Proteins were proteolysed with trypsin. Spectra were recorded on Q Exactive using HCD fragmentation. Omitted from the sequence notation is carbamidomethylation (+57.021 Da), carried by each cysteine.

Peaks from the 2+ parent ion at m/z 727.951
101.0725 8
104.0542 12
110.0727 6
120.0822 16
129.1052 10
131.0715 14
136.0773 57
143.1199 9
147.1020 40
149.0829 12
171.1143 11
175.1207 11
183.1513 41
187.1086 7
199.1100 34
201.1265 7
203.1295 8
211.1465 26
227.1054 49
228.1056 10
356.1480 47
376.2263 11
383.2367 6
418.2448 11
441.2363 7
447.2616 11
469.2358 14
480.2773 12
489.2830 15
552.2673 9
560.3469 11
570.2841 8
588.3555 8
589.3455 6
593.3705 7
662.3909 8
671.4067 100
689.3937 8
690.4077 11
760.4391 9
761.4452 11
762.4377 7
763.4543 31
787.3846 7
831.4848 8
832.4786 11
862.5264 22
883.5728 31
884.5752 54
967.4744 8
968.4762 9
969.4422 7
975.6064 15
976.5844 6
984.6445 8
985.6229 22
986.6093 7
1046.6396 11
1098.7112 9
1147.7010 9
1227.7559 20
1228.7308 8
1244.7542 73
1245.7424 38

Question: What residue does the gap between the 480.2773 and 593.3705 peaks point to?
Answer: Measured gap 113.0932 versus residue mass 113.0841: a match to leucine or isoleucine (L/I).

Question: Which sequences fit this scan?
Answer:
1) LPPTALVGLITFGR	confident, 99%

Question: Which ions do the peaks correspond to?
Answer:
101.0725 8 none
104.0542 12 none
110.0727 6 none
120.0822 16 Imm-F
129.1052 10 none
131.0715 14 none
136.0773 57 none
143.1199 9 none
147.1020 40 none
149.0829 12 none
171.1143 11 none
175.1207 11 y1+
183.1513 41 a2+
187.1086 7 none
199.1100 34 none
201.1265 7 none
203.1295 8 none
211.1465 26 b2+
227.1054 49 none
228.1056 10 none
356.1480 47 none
376.2263 11 none
383.2367 6 none
418.2448 11 none
441.2363 7 none
447.2616 11 none
469.2358 14 none
480.2773 12 b5+
489.2830 15 none
552.2673 9 none
560.3469 11 none
570.2841 8 none
588.3555 8 none
589.3455 6 none
593.3705 7 b6+
662.3909 8 y13-H2O++
671.4067 100 y13++
689.3937 8 y6-NH3+
690.4077 11 none
760.4391 9 none
761.4452 11 none
762.4377 7 none
763.4543 31 y7+
787.3846 7 none
831.4848 8 none
832.4786 11 none
862.5264 22 b9+
883.5728 31 none
884.5752 54 none
967.4744 8 none
968.4762 9 none
969.4422 7 none
975.6064 15 b10+
976.5844 6 none
984.6445 8 none
985.6229 22 none
986.6093 7 none
1046.6396 11 y10+
1098.7112 9 none
1147.7010 9 y11+
1227.7559 20 none
1228.7308 8 none
1244.7542 73 y12+
1245.7424 38 none

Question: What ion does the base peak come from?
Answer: You are looking at y13++ at m/z 671.4067, which corresponds to the last 13 residues (PPTALVGLITFGR), charge 2+.